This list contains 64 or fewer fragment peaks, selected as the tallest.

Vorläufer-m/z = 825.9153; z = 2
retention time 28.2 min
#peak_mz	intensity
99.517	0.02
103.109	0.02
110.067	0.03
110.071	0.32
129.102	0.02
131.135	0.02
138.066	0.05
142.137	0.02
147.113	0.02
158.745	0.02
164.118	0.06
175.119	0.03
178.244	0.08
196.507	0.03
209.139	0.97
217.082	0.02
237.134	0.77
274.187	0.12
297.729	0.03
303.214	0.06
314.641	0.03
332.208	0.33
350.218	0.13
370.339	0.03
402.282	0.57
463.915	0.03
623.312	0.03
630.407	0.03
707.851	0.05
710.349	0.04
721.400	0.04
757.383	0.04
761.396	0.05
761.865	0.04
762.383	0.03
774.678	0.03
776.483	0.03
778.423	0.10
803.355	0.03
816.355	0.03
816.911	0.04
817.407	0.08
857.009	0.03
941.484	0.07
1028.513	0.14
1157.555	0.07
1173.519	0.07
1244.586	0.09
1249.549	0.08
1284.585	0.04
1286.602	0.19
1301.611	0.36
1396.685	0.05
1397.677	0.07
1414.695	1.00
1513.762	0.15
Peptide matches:
  HVLGSESYGGFDVRK (99%)
Molecular formula: C73H111N21O23 | Monoisotopic mass: 1649.8162 Da | Backbone bonds with an ion: 12 of 14 | Stretches of unproven order: G10-D12
Peak labels: 110.07 is Imm-H, 129.10 is y1-H2O, 147.11 is y1, 209.14 is a2, 217.08 is internal SE, 237.13 is b2, 303.21 is y2, 332.21 is b3-H2O, 350.22 is b3, 402.28 is y3, 623.31 is b6, 707.85 is y13²⁺, 710.35 is b7, 721.40 is y6, 757.38 is y14²⁺, 761.40 is y7-NH3, 778.42 is y7, 816.91 is precursor-H2O²⁺, 817.41 is precursor-NH3²⁺, 941.48 is y8, 1028.51 is y9, 1157.56 is y10, 1244.59 is y11, 1249.55 is b12, 1284.59 is y12-NH3, 1301.61 is y12, 1396.69 is y13-H2O, 1397.68 is y13-NH3, 1414.70 is y13, 1513.76 is y14

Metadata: The sample is from Prevotella intermedia ATCC 25611 = DSM 20706. Anaerobic culture 24 h; membrane, vesicle and culture fluid fractions; partial TFMS deglycosylation; SDS-PAGE into 12 gel segments, in-gel trypsin digestion; nanoLC-MS/MS on Orbitrap Fusion Lumos with FAIMS (-25/-45 V), HCD and targeted CID. The sample: strain: ATCC 25611; medium: brain-heart infusion and tryptic soy broth with hemin, vitamin K and cysteine; time: 24 h growth. Protease for the digest: trypsin. Recorded on Orbitrap Fusion Lumos.